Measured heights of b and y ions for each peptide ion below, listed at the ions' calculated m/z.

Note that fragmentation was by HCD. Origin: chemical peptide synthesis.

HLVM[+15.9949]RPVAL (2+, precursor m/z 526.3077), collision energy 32
[132.102,5] <y1+>,
[203.139,3] <y2+>,
[251.150,100] <b2+>,
[327.181,2] <b5++>,
[350.219,10] <b3+>,
[375.708,1] <b6++>,
[399.260,5] <y4+>,
[425.242,10] <b7++>,
[460.760,13] <b8++>,
[497.254,2] <b4+>,
[555.361,6] <y5+>,
[653.355,2] <b5+>,
[702.397,17] <y6+>,
[801.465,78] <y7+>,
[914.549,37] <y8+>

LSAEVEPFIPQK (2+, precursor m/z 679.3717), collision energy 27
[147.113,4] <y1+>,
[201.123,13] <b2+>,
[272.160,3] <b3+>,
[275.171,2] <y2+>,
[365.218,3] <y6++>,
[372.224,100] <y3+>,
[401.203,19] <b4+>,
[485.308,5] <y4+>,
[500.271,9] <b5+>,
[579.314,2] <y10++>,
[629.314,8] <b6+>,
[632.377,2] <y5+>,
[729.429,55] <y6+>,
[858.472,30] <y7+>,
[873.435,4] <b8+>,
[957.540,21] <y8+>,
[986.519,8] <b9+>,
[1086.583,9] <y9+>,
[1157.620,10] <y10+>,
[1244.652,5] <y11+>

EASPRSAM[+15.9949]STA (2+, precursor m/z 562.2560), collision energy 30
[191.103,95] <y2+>,
[201.087,59] <b2+>,
[278.135,23] <y3+>,
[288.119,22] <b3+>,
[418.700,14] <y8++>,
[423.692,20] <b8++>,
[425.170,5] <y4+>,
[462.216,9] <y9++>,
[467.208,7] <b9++>,
[517.732,5] <b10++>,
[541.273,8] <b5+>,
[583.239,3] <y6+>,
[699.342,18] <b7+>,
[739.340,5] <y7+>,
[836.393,81] <y8+>,
[846.377,100] <b8+>,
[923.425,66] <y9+>,
[933.409,50] <b9+>,
[994.462,5] <y10+>,
[1034.457,5] <b10+>

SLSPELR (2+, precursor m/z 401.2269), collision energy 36
[175.119,50] <y1+>,
[201.123,51] <b2+>,
[257.653,46] <y4++>,
[288.155,3] <b3+>,
[288.203,100] <y2+>,
[417.246,36] <y3+>,
[514.298,66] <y4+>,
[601.330,93] <y5+>,
[714.414,1] <y6+>

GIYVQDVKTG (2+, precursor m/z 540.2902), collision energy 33
[171.113,42] <b2+>,
[177.087,31] <y2+>,
[305.182,100] <y3+>,
[324.172,4] <y6++>,
[334.176,94] <b3+>,
[373.706,6] <y7++>,
[404.250,50] <y4+>,
[433.245,10] <b4+>,
[455.237,4] <y8++>,
[519.277,49] <y5+>,
[647.336,86] <y6+>,
[676.330,2] <b6+>,
[746.404,56] <y7+>,
[775.398,2] <b7+>,
[909.468,39] <y8+>

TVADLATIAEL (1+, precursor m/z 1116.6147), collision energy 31
[201.123,49] <b2+>,
[272.160,16] <b3+>,
[387.187,100] <b4+>,
[500.271,93] <b5+>,
[571.309,72] <b6+>,
[672.356,53] <b7+>,
[785.440,19] <b8+>